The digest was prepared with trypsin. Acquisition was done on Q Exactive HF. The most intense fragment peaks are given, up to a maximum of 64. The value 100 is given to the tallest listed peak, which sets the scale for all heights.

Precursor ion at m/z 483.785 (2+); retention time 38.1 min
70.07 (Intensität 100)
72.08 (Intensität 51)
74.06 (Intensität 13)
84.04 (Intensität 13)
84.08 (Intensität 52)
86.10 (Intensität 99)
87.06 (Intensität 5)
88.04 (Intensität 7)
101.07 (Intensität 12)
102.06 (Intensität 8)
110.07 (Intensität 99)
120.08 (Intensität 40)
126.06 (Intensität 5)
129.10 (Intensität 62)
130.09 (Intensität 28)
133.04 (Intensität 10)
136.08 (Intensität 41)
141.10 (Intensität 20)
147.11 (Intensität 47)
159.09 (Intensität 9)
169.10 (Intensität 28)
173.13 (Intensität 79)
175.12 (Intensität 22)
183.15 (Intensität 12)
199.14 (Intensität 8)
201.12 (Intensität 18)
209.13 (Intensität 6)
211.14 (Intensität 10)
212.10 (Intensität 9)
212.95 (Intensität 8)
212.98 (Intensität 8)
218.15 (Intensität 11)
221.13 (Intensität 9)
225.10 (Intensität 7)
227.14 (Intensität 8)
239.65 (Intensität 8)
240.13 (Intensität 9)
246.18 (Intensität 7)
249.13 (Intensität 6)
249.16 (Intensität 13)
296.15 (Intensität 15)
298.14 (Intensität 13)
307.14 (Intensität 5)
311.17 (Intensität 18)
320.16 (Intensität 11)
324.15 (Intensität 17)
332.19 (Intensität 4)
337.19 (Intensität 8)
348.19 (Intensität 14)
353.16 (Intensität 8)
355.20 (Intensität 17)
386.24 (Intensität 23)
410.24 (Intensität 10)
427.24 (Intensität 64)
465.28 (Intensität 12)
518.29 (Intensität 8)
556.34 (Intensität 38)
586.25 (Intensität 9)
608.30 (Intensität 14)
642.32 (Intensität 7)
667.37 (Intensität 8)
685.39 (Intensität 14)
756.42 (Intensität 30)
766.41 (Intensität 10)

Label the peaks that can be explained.
147.11 = y1 +K, 246.18 = y2 +V, 556.34 = y5 +PNV, 685.39 = y6 +E, 756.42 = y7 +A, 427.24 = y8^2 +P, 211.14 = b2 +LP, 129.10 = y1-H2O, 130.09 = y1-NH3, 667.37 = y6-H2O, 183.15 = a2, 298.14 = int. PAE, 311.17 = int. PNV, 410.24 = int. PNVV, 608.30 = int. PAEPNV, 70.07 = Imm-P, 72.08 = Imm-V, 84.04 = Imm-E-H2O, 84.08 = Imm-K-NH3, 86.10 = Imm-L/I, 87.06 = Imm-N, 102.06 = Imm-E

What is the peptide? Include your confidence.
LPAEPNVVK
P(correct): 99%
Runners-up: none close

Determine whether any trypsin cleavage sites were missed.
Missed sites: 0.

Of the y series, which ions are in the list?
y1, y2, y5, y6, y7 and y8.

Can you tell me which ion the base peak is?
Ion Imm-P is the peak at m/z 70.07: the immonium ion of proline.